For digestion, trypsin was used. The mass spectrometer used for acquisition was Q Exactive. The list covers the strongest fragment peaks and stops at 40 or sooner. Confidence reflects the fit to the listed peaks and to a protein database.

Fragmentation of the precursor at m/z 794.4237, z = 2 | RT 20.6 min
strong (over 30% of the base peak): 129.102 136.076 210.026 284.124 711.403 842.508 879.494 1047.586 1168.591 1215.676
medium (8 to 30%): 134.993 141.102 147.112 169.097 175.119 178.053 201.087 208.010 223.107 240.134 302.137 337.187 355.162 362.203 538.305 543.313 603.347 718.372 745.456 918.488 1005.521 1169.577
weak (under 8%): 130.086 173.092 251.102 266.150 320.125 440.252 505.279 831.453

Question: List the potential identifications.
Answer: AETAPAPAPAPAPAVEK (almost certain, 99%)

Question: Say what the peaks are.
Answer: y1-H2O at 129.10, y1-NH3 at 130.09, y1 at 147.11, a2 at 173.09, b2 at 201.09, int(APA) at 240.13, int(PAP) at 266.15, b3-H2O at 284.12, b3 at 302.14, int(APAP) at 337.19, b4-H2O at 355.16, y9^2 at 440.25, int(PAPAPA) at 505.28, y5 at 543.31, y7 at 711.40, y9 at 879.49, y11 at 1047.59, y13 at 1215.68

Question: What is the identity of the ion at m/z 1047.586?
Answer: m/z 1047.586: y11, the last 11 residues (PAPAPAPAVEK), charge 1+.

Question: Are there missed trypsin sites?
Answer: No missed cleavages.

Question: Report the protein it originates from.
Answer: Histone (MELA_02466, A0A564ZN54), residues 61 to 77.